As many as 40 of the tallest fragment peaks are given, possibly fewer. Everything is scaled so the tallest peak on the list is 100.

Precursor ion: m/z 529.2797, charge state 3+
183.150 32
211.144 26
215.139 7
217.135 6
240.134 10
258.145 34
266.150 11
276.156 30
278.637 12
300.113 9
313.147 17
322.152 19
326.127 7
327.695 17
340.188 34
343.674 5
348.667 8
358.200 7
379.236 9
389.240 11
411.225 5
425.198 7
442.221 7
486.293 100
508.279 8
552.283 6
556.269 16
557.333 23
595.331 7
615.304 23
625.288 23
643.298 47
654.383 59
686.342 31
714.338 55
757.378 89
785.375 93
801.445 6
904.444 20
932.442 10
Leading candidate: [Delta:H(2)C(2)]-C[Carbamidomethyl]RVNSAAFPAPIEK (probable, 90%)
Modified residues: an acetaldehyde adduct on the N-terminus and carbamidomethylation on C1 | Theoretical neutral mass: 1584.8082 Da | Observed mass: 1584.817 Da | Residues the ladder does not order: C1-V3, E13-K14
Ions assigned: 486.293 y_4, 785.375 b_7, 757.378 a_7, 654.383 y_6, 714.338 b_6, 643.298 b_5, 258.145 y_2-H2O, 340.188 internal-PIE, 183.150 internal-PI-CO, 686.342 a_6, 276.156 y_2, 211.144 internal-PI, 625.288 b_5-H2O, 615.304 a_5, 557.333 y_5, 904.444 a_8, 322.152 b_5 2+, 313.147 b_5-H2O 2+, 327.695 y_6 2+, 556.269 b_4, 278.637 b_4 2+, 266.150 internal-PAP, 389.240 y_3, 932.442 b_8, 379.236 internal-PAPI, 508.279 internal-PAPIE, 348.667 b_6-H2O 2+, 425.198 b_3-NH3, 442.221 b_3, 326.127 b_2-NH3, 801.445 y_7, 411.225 internal-APIE

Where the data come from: Protease: trypsin. For these measurements the instrument was Q Exactive and fragmentation was done by HCD.